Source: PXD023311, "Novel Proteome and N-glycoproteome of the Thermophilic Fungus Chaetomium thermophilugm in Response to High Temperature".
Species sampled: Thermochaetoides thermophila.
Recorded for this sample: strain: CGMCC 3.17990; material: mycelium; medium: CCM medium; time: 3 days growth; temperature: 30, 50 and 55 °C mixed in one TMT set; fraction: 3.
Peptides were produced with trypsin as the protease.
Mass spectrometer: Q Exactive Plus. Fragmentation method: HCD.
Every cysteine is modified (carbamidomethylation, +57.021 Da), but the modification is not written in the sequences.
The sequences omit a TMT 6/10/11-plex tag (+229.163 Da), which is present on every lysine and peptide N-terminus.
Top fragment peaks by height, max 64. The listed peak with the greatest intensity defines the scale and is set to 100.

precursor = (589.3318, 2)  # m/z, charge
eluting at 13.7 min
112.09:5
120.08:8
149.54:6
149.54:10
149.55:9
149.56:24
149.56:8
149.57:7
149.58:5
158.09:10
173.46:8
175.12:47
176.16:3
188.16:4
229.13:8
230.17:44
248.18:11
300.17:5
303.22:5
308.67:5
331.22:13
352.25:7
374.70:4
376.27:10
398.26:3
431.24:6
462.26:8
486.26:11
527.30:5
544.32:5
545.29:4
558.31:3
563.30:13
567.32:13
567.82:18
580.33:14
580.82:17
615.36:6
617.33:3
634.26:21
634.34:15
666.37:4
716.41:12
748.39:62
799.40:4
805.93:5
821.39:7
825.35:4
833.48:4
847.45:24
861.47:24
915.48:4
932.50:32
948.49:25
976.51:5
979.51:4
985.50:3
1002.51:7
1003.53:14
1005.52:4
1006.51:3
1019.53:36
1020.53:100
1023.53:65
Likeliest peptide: TMTANLAAR (firm)
Molecular formula: C46[13C]4H89N14[15N]O15S
Theoretical neutral mass: 1176.6488 Da
Precursor mass error: +0.2 ppm
Matched intensity: 45%
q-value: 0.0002
Source protein: Leucine carboxyl methyltransferase 1 (CTHT_0034300, G0S661)
Order not fixed by the main ion series: none
Interpreted peaks:
112.09:5 (immonium R-NH3)
120.08:8 (unknown)
149.54:6 (unknown)
149.54:10 (unknown)
149.55:9 (unknown)
149.56:24 (unknown)
149.56:8 (unknown)
149.57:7 (unknown)
149.58:5 (unknown)
158.09:10 (y1-NH3)
173.46:8 (unknown)
175.12:47 (y1)
176.16:3 (unknown)
188.16:4 (unknown)
229.13:8 (y2-NH3)
230.17:44 (cleaved tag)
248.18:11 (unknown)
300.17:5 (y3-NH3)
303.22:5 (a1)
308.67:5 (unknown)
331.22:13 (b1)
352.25:7 (unknown)
374.70:4 (unknown)
376.27:10 (unknown)
398.26:3 (unknown)
431.24:6 (unknown)
462.26:8 (b2)
486.26:11 (unknown)
527.30:5 (y5-NH3)
544.32:5 (y5)
545.29:4 (unknown)
558.31:3 (unknown)
563.30:13 (b3)
567.32:13 (unknown)
567.82:18 (unknown)
580.33:14 (prec-H2O++)
580.82:17 (prec-NH3++)
615.36:6 (y6)
617.33:3 (unknown)
634.26:21 (unknown)
634.34:15 (b4)
666.37:4 (unknown)
716.41:12 (y7)
748.39:62 (b5)
799.40:4 (unknown)
805.93:5 (unknown)
821.39:7 (unknown)
825.35:4 (unknown)
833.48:4 (a6)
847.45:24 (y8)
861.47:24 (b6)
915.48:4 (b7-NH3)
932.50:32 (b7)
948.49:25 (unknown)
976.51:5 (unknown)
979.51:4 (unknown)
985.50:3 (unknown)
1002.51:7 (unknown)
1003.53:14 (b8)
1005.52:4 (unknown)
1006.51:3 (unknown)
1019.53:36 (unknown)
1020.53:100 (unknown)
1023.53:65 (unknown)